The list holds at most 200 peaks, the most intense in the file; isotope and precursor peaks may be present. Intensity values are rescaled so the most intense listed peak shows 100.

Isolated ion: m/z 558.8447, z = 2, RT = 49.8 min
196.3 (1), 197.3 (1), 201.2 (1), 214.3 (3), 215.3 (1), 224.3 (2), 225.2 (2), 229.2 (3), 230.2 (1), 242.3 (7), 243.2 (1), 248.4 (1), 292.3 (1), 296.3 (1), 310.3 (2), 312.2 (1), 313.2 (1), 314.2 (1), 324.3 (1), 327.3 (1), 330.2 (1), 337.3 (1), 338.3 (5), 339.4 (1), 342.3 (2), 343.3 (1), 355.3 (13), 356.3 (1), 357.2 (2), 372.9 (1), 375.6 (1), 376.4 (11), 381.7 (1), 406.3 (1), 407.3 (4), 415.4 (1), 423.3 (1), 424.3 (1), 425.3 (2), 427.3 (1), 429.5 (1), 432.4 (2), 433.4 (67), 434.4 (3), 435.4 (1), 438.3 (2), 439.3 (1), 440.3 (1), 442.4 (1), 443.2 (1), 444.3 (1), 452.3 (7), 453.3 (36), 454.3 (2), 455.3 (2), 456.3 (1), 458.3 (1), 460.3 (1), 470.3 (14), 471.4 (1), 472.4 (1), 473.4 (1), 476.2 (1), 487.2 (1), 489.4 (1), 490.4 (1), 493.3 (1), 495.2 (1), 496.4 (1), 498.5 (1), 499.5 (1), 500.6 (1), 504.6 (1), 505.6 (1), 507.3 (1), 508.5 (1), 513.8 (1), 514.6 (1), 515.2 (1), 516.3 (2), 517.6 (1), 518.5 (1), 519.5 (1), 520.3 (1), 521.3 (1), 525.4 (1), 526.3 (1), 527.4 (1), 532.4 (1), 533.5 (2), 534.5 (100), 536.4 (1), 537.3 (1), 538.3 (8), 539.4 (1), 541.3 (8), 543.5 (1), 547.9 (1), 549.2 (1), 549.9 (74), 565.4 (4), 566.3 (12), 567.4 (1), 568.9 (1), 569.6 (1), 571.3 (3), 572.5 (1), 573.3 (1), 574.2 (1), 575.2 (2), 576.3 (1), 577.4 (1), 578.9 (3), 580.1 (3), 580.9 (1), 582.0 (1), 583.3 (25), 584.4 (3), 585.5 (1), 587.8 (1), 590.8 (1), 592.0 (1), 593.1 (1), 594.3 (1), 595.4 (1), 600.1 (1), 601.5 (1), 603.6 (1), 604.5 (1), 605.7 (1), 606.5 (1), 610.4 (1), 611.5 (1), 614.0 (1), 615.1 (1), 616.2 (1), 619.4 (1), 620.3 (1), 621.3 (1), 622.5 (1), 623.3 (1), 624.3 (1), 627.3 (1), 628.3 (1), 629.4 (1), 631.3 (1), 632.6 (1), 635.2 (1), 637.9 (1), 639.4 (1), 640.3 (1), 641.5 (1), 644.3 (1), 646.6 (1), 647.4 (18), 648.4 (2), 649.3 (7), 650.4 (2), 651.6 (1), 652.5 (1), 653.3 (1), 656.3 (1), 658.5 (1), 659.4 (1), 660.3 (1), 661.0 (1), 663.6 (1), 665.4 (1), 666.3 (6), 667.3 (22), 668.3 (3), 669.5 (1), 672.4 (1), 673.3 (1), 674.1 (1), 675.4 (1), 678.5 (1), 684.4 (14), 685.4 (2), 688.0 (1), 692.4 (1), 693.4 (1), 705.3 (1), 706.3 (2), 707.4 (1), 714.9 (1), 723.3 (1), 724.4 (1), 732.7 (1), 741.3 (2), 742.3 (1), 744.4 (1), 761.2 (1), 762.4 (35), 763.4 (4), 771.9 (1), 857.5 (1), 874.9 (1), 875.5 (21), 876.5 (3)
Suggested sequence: QLIDITGK[TMT6plex]
Reliability: 99%
Monoisotopic mass: 1115.6753 Da
Mass error: -0.4 ppm
Backbone bonds with an ion: 6 of 7
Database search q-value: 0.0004
From protein: Ubiquitin-associated protein 2-like (UBAP2L, Q14157)
Position in protein: 56-63
Protein's organism: Homo sapiens
Residues whose order the peaks leave open: Q1-L2
Peak labels:
y3 534.5
p-H2O++ 549.9
y2 433.4
b4-NH3 453.3
y5 762.4
b5 583.3
b6-NH3 667.3
y6 875.5
y4 647.4
b4 470.3
b6 684.4
b3 355.3
b5-NH3 566.3
y1 376.4
b4-H2O 452.3
b2 242.3
b6-H2O 666.3
b3-NH3 338.3
b5-H2O 565.4
y5 M+1 763.4
b6-NH3 M+1 668.3
y2 M+1 434.4
a2 214.3
y6 M+1 876.5
b5 M+1 584.4
b7 741.3
b4-NH3 M+1 454.3
y6++ 438.3
y4 M+1 648.4
b6 M+1 685.4
b5-NH3 M+1 567.4
b4 M+1 471.4
b3 M+1 356.3
b7 M+1 742.3

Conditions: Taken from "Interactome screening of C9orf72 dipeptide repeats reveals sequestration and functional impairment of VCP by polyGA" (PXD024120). Sample species: Homo sapiens. Sample conditions: strain: HEK293T; material: cells; extract: streptavidin pull-down of biotinylated proteins; mixed conditions: BioID2 alone, BioID2-polyGP, -polyGA, -polyPA, -polyGR, -polyPR, pools. The protein sample was treated with trypsin for digestion. Instrument: Orbitrap Fusion Lumos (fragmentation by CID). Fragment m/z values are accurate only to about 0.5.